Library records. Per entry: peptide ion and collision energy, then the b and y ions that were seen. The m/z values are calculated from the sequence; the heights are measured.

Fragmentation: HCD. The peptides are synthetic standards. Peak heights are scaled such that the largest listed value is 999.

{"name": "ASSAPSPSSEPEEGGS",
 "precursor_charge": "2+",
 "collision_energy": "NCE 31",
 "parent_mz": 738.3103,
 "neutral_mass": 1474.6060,
 "data": [[1313.549, 14, "b14"], [1256.528, 30, "b13"], [1230.512, 22, "y13"], [1159.475, 226, "y12"], [1127.485, 49, "b12"], [1062.422, 24, "y11"], [998.443, 23, "b11"], [975.390, 355, "y10"], [901.390, 173, "b10"], [791.305, 14, "y8"], [772.347, 26, "b9"], [704.273, 54, "y7"], [685.315, 38, "b8"], [575.231, 999, "y6"], [501.230, 101, "b6"], [478.178, 25, "y5"], [414.198, 35, "b5"], [349.135, 125, "y4"], [317.146, 131, "b4"], [246.108, 99, "b3"], [220.093, 73, "y3"], [163.071, 199, "y2"], [159.076, 93, "b2"], [106.050, 35, "y1"]]}

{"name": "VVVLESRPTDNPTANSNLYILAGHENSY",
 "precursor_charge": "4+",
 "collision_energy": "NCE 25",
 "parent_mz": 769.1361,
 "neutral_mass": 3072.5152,
 "data": [[1210.643, 247, "b11"], [1166.548, 395, "y10"], [1036.026, 123, "b19²⁺"], [1003.484, 489, "y9"], [954.495, 555, "b18²⁺"], [897.953, 112, "b17²⁺"], [890.400, 558, "y8"], [783.472, 133, "b7"], [777.316, 365, "y7"], [706.279, 326, "y6"], [411.297, 203, "b4"], [298.213, 529, "b3"], [199.144, 999, "b2"], [182.081, 258, "y1"]]}

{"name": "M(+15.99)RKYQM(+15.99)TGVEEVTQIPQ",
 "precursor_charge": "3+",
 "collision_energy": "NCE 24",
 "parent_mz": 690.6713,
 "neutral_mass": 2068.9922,
 "data": [[1256.576, 5, "b10"], [1127.534, 8, "b9"], [913.942, 443, "b15²⁺"], [857.400, 273, "b14²⁺"], [793.371, 37, "b13²⁺"], [742.847, 64, "b12²⁺"], [693.313, 52, "b11²⁺"], [628.792, 9, "b10²⁺"], [564.270, 6, "b9²⁺"], [485.272, 4, "y4"], [357.213, 25, "y3"], [304.144, 7, "b2"], [244.129, 999, "y2"], [147.076, 189, "y1"]]}

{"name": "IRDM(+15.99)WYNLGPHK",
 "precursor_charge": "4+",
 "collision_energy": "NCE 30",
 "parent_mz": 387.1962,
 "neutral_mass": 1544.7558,
 "data": [[1014.516, 37, "y8"], [881.397, 61, "b6"], [828.436, 154, "y7"], [718.334, 318, "b5"], [665.373, 522, "y6"], [551.330, 568, "y5"], [532.255, 471, "b4"], [467.224, 56, "b11³⁺"], [438.246, 999, "y4"], [414.722, 160, "y7²⁺"], [385.219, 581, "b3"], [381.224, 617, "y3"], [359.671, 90, "b5²⁺"], [284.172, 492, "y2"], [270.192, 117, "b2"], [266.631, 56, "b4²⁺"], [219.627, 58, "y4²⁺"], [193.113, 50, "b3²⁺"], [191.116, 54, "y3²⁺"], [147.113, 430, "y1"]]}